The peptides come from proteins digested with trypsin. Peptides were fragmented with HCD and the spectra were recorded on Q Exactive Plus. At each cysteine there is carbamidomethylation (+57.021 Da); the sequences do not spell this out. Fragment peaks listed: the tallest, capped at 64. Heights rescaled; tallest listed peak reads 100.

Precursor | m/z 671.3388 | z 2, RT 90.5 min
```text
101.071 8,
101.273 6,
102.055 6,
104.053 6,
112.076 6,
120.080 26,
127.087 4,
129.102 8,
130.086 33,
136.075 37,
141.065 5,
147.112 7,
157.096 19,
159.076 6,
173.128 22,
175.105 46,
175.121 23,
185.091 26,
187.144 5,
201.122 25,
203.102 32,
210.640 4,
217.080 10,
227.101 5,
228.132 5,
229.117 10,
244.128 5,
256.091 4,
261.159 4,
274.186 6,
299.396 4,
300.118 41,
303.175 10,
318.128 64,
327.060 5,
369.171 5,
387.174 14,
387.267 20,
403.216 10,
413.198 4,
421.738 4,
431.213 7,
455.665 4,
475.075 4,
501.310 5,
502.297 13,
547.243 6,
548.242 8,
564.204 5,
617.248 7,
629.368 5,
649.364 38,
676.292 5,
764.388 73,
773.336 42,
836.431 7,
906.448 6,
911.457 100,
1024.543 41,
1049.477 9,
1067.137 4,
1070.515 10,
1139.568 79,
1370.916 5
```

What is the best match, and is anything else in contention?
- TTDLFDFDLVR (0.99)

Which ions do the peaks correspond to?
911.457 [y7]; 1139.568 [y9]; 764.388 [y6]; 318.128 [b3]; 175.105 [a2]; 300.118 [b3-H2O]; 1024.543 [y8]; 649.364 [y5]; 203.102 [b2]; 185.091 [b2-H2O]; 120.080 [immonium F]; 201.122 [int(DL-CO)]; 175.121 [y1]; 387.267 [y3]; 502.297 [y4]; 403.216 [a4]; 217.080 [int(TD)]; 229.117 [int(DL)]; 431.213 [b4]; 274.186 [y2]; 261.159 [int(LF)]; 413.198 [b4-H2O]

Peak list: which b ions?
b2, b3 and b4.